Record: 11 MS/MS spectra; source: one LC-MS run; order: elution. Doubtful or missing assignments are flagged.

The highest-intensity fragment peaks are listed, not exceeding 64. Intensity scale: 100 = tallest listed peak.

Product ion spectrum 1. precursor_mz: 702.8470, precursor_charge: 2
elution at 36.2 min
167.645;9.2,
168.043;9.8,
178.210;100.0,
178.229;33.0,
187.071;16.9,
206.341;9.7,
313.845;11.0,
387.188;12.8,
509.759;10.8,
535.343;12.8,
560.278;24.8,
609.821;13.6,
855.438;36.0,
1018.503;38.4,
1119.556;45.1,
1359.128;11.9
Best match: DAVTYTEHAK[+114.0429]R (probable)
Taxon: Homo sapiens
Ions assigned: 855.438 = y6, 1018.503 = y7, 509.759 = y7 2+, 1119.556 = y8, 560.278 = y8 2+, 609.821 = y9 2+, 187.071 = b2, 387.188 = b4

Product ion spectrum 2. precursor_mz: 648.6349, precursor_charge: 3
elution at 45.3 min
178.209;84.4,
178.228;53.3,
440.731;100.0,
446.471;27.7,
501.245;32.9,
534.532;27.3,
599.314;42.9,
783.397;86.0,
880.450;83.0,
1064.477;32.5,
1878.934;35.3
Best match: K[+114.0429]FQEQEC[+57.0215]PPSPEPTR (possible)
Ions assigned: 599.314 = y5, 783.397 = y7, 880.450 = y8, 440.731 = y8 2+, 501.245 = b3-NH3

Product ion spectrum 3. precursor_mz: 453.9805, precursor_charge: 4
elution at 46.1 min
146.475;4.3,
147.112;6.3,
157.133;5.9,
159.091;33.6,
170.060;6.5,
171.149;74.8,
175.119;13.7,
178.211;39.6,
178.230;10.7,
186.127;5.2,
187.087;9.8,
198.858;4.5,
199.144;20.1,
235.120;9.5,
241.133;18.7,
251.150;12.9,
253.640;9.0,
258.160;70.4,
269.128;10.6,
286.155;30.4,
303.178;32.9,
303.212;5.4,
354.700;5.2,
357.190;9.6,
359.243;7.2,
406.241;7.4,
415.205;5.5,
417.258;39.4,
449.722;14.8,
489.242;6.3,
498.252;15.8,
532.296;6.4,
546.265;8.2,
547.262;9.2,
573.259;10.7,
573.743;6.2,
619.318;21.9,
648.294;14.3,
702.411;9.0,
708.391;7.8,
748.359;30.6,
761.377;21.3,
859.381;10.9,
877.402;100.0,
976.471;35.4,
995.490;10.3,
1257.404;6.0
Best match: GGK[+114.0429]YAINPHLTEDQR (confident)
Taxon: Homo sapiens
Ions assigned: 175.119 = y1, 303.178 = y2, 648.294 = y5, 761.377 = y6, 449.722 = y7 2+, 995.490 = y8, 498.252 = y8 2+, 357.190 = b3, 286.155 = y2-NH3, 489.242 = y8-H2O 2+, 546.265 = y9-H2O 2+

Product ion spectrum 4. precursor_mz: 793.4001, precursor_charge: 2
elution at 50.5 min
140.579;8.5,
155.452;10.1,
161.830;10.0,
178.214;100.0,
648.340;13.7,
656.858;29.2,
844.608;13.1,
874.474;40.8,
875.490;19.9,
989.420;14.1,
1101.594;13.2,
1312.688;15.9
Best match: DASPNQVAEK[+114.0429]VASR (possible)
Ions assigned: 874.474 = y7, 1101.594 = y9, 1312.688 = y11, 656.858 = y11 2+, 648.340 = y11-NH3 2+

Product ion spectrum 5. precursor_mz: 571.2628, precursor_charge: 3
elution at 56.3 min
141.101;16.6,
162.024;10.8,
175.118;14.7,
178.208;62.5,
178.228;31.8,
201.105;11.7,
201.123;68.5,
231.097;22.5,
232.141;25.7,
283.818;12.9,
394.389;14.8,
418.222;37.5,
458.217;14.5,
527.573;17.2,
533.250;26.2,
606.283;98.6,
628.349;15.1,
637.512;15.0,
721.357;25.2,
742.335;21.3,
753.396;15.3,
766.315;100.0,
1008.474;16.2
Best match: DLKESMK[+114.0429]C[+57.0215]GMWGR (likely); else DLK[+114.0429]ESMKC[+57.0215]GMWGR (unlikely)
Taxon: Homo sapiens
Ions assigned (top candidate): 175.118 = y1, 232.141 = y2, 418.222 = y3, 606.283 = y5, 766.315 = y6, 742.335 = y11 2+, 201.123 = a2

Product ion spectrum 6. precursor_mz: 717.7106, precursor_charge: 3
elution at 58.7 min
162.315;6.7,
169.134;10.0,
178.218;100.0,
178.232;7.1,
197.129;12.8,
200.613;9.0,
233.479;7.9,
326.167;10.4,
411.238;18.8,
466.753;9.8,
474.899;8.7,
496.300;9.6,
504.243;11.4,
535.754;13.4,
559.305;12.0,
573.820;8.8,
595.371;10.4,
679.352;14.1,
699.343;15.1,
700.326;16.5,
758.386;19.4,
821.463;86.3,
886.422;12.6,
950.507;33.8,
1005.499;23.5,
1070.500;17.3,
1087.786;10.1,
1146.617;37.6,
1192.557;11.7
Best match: [+42.0106]-AFKDTGK[+114.0429]TPVEPEVAIHR (likely); else [+42.0106]-AFK[+114.0429]DTGKTPVEPEVAIHR (unlikely)
Taxon: Homo sapiens
Ions assigned (top candidate): 496.300 = y4, 595.371 = y5, 821.463 = y7, 411.238 = y7 2+, 950.507 = y8, 1146.617 = y10, 573.820 = y10 2+, 504.243 = b4, 1005.499 = b8, 466.753 = y8-H2O 2+, 169.134 = internal PV-CO, 197.129 = internal PV

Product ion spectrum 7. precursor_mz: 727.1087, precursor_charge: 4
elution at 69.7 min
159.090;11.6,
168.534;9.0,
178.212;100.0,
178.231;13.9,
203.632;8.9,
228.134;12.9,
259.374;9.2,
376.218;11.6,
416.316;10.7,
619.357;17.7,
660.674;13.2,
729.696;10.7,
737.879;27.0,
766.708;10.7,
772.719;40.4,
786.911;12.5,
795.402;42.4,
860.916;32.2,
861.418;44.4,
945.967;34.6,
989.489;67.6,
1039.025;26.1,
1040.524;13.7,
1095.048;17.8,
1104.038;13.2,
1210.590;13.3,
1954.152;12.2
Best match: ASEWVQQVSGLMDGK[+114.0429]GGGKDVSAQATGK (possible); else ASEWVQQVSGLMDGKGGGK[+114.0429]DVSAQATGK (unlikely); else ASEWVQQVSGLMDGKGGGKDVSAQATGK[+114.0429] (unlikely)
Taxon: Homo sapiens
Ions assigned (top candidate): 376.218 = y4, 737.879 = y15 2+, 795.402 = y16 2+, 860.916 = y17 2+, 945.967 = y19 2+, 989.489 = y20 2+, 1039.025 = y21 2+, 159.090 = immonium W, 861.418 = y17 2+ iso1

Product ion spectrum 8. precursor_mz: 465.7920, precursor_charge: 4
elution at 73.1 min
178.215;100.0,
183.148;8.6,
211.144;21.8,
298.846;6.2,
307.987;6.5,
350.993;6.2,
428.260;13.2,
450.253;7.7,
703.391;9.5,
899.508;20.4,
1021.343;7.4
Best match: LKLPSIPLVPVSAQK[+114.0429]R (possible)
Ions assigned: 703.391 = y5, 899.508 = y7, 450.253 = y7 2+

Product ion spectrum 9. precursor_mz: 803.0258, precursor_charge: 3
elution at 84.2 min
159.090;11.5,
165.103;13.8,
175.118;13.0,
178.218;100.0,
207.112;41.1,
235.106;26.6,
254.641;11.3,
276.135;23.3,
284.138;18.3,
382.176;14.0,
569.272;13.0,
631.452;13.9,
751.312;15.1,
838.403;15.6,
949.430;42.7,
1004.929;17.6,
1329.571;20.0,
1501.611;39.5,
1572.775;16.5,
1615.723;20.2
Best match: SFFQPWLGDTGSDMNK[+114.0429]FC[+57.0215]R (probable)
Taxon: Homo sapiens
Ions assigned: 175.118 = y1, 838.403 = y5, 1329.571 = y10, 1501.611 = y12, 751.312 = y12 2+, 949.430 = y15 2+, 235.106 = b2, 382.176 = b3, 1004.929 = y16-NH3 2+, 207.112 = a2, 276.135 = internal FQ, 284.138 = internal PW, 569.272 = internal PWLGD, 159.090 = immonium W

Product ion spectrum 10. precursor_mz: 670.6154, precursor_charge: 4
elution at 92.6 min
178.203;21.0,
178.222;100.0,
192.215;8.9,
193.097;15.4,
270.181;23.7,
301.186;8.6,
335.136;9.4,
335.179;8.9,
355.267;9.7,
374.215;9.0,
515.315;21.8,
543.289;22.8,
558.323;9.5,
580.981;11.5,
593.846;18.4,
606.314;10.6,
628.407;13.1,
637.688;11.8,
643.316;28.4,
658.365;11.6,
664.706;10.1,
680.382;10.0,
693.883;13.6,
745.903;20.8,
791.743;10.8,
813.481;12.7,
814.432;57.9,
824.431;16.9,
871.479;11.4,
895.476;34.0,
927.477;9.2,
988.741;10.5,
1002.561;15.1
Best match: GYNLLKPMGK[+114.0429]VVTYGMANLLTGPK (possible); else GYNLLK[+114.0429]PMGKVVTYGMANLLTGPK (unlikely)
Taxon: Homo sapiens
Ions assigned (top candidate): 301.186 = y3, 515.315 = y5, 628.407 = y6, 813.481 = y8, 335.136 = b3, 658.365 = b11 2+, 543.289 = b5-H2O, 193.097 = a2

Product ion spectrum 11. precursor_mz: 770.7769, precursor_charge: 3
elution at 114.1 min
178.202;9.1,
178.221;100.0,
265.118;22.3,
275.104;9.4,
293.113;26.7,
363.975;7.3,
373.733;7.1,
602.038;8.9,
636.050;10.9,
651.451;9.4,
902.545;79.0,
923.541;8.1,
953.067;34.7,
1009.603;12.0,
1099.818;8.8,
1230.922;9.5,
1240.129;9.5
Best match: EYITPFIRPVMQALLHIIR (possible)
Ions assigned: 902.545 = y15 2+, 953.067 = y16 2+, 1009.603 = y17 2+, 293.113 = b2, 275.104 = b2-H2O, 265.118 = a2

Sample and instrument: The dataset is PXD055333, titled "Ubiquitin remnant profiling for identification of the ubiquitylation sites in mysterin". The sample was sourced from Homo sapiens. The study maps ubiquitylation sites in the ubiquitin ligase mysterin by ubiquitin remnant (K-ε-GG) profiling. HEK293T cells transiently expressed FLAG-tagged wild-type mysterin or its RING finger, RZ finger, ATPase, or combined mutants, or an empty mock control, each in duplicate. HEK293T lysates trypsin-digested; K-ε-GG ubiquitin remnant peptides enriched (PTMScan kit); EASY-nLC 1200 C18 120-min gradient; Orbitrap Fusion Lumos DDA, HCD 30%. Experimental condition: strain: HEK293T; material: cells; genotype: mysterin RING finger and RZ finger mutant (H4014N/H4509A) overexpression; extract: K-ε-GG ubiquitin remnant peptide enrichment. The proteins underwent trypsin digestion. Setup: Orbitrap Fusion Lumos, HCD.